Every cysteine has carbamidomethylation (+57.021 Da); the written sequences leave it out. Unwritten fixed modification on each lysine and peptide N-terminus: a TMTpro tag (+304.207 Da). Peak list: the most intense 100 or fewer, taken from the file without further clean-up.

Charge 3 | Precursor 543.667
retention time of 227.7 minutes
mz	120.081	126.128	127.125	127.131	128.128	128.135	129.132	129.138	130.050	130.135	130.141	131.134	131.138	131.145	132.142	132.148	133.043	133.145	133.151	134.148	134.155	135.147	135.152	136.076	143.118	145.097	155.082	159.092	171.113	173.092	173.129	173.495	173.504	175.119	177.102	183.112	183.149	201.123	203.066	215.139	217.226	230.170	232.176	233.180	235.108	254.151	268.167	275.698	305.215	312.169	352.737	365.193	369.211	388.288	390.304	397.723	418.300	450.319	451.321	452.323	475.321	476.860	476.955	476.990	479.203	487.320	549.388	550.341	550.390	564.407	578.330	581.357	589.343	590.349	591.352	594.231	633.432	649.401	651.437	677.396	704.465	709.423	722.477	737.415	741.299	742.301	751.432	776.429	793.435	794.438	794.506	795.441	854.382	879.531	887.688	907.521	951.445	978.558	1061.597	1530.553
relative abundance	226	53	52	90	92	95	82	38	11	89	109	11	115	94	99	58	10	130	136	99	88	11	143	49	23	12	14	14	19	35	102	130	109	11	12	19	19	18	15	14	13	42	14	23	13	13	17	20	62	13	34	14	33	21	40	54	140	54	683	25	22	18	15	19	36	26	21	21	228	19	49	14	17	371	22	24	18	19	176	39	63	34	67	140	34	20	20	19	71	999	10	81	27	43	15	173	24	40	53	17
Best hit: IGDFGLATVK
Probability: 99%
Modified residues: only the fixed ones
Molecular formula: C63[13C]14H127N13[15N]4O20
Calculated mass: 1627.9794 Da
Bonds covered: 9 of 9
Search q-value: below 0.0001
Precursor neutral mass: 1627.979 Da
Order not shown by the fragments: none
Interpreted peaks:
y1	451.321
y2	550.390
y2 2+	275.698
y3	651.437
y4	722.477
b1	418.300
b2	475.321
b3	590.349
b4	737.415
b5	794.438
b6	907.521
b7	978.558
y3-H2O	633.432
y4-H2O	704.465
y4-H2O 2+	352.737
b5-H2O	776.429
b8-H2O	1061.597
a1	390.304
a4	709.423
a6	879.531
GL-CO internal	143.118
AT-CO internal	145.097
AT-H2O internal	155.082
GL internal	171.113
AT internal	173.092
TV-CO internal	173.129
TV-H2O internal	183.112
TV internal	201.123
immonium F	120.081
whole tag	305.215
reporter	126.128
reporter	127.125
reporter	127.131
reporter	128.128
reporter	128.135
reporter	129.132
reporter	129.138
reporter	130.135
reporter	130.141
reporter	131.134
reporter	131.138
reporter	131.145
reporter	132.142
reporter	132.148
reporter	133.145
reporter	133.151
reporter	134.148
reporter	134.155
reporter	135.147
reporter	135.152
y1 iso1	452.323
b3 iso1	591.352
b5 iso1	795.441

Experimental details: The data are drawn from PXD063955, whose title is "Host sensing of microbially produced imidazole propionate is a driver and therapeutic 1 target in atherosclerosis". Taxonomy: Mus musculus. Cleaved with trypsin. Instrument: Orbitrap Fusion; fragmentation: HCD.